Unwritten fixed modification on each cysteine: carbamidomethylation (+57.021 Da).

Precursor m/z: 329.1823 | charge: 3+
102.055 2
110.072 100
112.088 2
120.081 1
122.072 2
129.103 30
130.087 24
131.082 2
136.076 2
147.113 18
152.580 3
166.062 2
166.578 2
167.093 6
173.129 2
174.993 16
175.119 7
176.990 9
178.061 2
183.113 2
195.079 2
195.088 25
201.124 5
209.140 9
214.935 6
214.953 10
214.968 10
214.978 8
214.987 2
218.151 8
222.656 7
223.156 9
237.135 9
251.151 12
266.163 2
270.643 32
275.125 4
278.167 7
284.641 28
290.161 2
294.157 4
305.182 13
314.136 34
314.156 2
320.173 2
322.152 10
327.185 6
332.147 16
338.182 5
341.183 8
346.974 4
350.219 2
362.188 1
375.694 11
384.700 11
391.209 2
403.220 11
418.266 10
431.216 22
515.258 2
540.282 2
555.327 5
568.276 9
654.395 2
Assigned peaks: 110.072 [immonium H] | 314.136 [b_3-H2O] | 129.103 [y_1-H2O] | 284.641 [b_5++] | 195.088 [b_2] | 130.087 [y_1-NH3] | 431.216 [b_4] | 147.113 [y_1] | 332.147 [b_3] | 305.182 [y_3] | 251.151 [int HL] | 375.694 [b_7-H2O++] | 403.220 [a_4] | 384.700 [b_7++] | 418.266 [y_4] | 223.156 [int HL-CO] | 209.140 [int HV-CO] | 568.276 [b_5] | 237.135 [int HV] | 341.183 [b_6++] | 218.151 [y_2] | 278.167 [y_5++] | 167.093 [a_2] | 555.327 [y_5] | 338.182 [int HLS] | 201.124 [y_2-NH3] | 294.157 [int GHV] | 320.173 [int HLS-H2O] | 540.282 [a_5] | 654.395 [y_6] | 166.578 [b_3++] | 350.219 [int VHL]
Sequence: HGHVHLSAK - 99%
Mods: none
Calculated mass: 984.5253 Da
Explained intensity: 73%
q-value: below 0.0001
Measured neutral mass: 984.525 Da
Order not fixed by the main ion series: H1-G2

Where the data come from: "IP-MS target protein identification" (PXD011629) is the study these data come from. The protein sample was treated with trypsin for digestion. Fragmentation technique: HCD.